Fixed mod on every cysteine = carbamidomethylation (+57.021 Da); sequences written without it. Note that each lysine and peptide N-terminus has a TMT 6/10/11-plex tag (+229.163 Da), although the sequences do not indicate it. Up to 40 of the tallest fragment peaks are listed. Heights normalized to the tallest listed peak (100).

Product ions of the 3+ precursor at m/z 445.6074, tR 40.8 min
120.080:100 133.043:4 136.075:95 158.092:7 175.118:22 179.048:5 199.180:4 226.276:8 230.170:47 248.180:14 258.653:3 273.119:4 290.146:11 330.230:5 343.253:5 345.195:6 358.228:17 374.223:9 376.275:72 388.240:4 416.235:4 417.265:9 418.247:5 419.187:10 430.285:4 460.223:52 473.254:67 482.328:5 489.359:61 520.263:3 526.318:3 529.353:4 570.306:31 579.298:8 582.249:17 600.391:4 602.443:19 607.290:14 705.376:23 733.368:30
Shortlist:
1) QDPYLLK: 0.99
PTMs: only the fixed ones
Molecular formula: C57[13C]8H105N11[15N]2O16
Error: -0.6 ppm
Bond coverage: 6 of 6
Fragment assignments: 136.075 (immonium Y); 230.170 (cleaved tag); 330.230 (a1+); 358.228 (b1+); 376.275 (y1+); 473.254 (b2+); 489.359 (y2+); 570.306 (b3+); 602.443 (y3+); 705.376 (a4+); 733.368 (b4+)

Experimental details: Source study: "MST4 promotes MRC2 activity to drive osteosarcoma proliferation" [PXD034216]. Source organism: Homo sapiens. Sample conditions: strain: SaOS-2; material: osteosarcoma cells; tmt mix: MST4 overexpression and empty vector control, three replicates each. The protease here was trypsin. These are HCD spectra acquired on Orbitrap Fusion.